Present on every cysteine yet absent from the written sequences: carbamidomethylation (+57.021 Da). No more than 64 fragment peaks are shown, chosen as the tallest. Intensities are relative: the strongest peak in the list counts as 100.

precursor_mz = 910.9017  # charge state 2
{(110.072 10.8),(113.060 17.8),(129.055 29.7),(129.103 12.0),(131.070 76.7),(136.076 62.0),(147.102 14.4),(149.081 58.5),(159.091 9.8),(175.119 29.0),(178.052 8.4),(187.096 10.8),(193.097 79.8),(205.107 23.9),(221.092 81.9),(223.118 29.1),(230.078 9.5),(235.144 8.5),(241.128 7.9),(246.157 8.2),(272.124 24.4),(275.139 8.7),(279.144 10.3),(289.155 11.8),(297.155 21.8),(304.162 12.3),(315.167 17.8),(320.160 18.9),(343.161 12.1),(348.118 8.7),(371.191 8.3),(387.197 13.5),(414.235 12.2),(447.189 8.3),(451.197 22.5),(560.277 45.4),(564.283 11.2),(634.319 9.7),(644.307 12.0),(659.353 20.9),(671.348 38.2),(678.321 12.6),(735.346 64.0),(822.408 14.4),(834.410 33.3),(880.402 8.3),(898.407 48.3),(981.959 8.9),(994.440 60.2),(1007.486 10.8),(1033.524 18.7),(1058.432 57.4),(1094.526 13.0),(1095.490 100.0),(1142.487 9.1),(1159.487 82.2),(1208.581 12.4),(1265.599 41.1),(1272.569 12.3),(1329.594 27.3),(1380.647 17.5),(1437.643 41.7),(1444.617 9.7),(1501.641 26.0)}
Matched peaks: 1095.490 [y9-CH4SO]; 1159.487 [y9]; 221.092 [b2]; 193.097 [a2]; 735.346 [y6]; 136.076 [Imm-Y]; 994.440 [y8-CH4SO]; 1058.432 [y8]; 898.407 [y7]; 1437.643 [y13-CH4SO]; 1265.599 [y11-CH4SO]; 671.348 [y6-CH4SO]; 834.410 [y7-CH4SO]; 175.119 [y1]; 1329.594 [y11]; 1501.641 [y13]; 272.124 [internal-VGD]; 451.197 [y3]; 320.160 [b3]; 387.197 [y3-CH4SO]; 678.321 [y5]; 304.162 [y2]; 1272.569 [y10]; 343.161 [internal-GDGL]; 644.307 [b7-H2O]; 564.283 [y4]; 1444.617 [y12]; 230.078 [internal-GDG]; 880.402 [y7-H2O]
Interpretation: GYVGDGLTCYGNIM(+15.99)ER, firm, 99%
Modifications: oxidation on M14; Elemental formula: C76H117N21O27S2; Calculated mass: 1819.7869 Da; Bond coverage: 14 of 15; Organism: Homo sapiens; Measured neutral mass: 1819.789 Da; Order taken from the database: G1-Y2

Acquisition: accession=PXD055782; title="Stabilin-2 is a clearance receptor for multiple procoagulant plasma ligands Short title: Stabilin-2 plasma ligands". The analysed material came from Homo sapiens. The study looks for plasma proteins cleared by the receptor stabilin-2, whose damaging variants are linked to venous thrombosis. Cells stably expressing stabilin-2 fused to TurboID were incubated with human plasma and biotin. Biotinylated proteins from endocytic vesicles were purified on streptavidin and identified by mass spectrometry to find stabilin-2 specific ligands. Sample conditions: material: cultured cells incubated with human plasma; treatment: human plasma and biotin (TurboID proximity labeling); extract: streptavidin pull-down of biotinylated proteins. Cleaved with trypsin. Instrument: Q Exactive, HCD.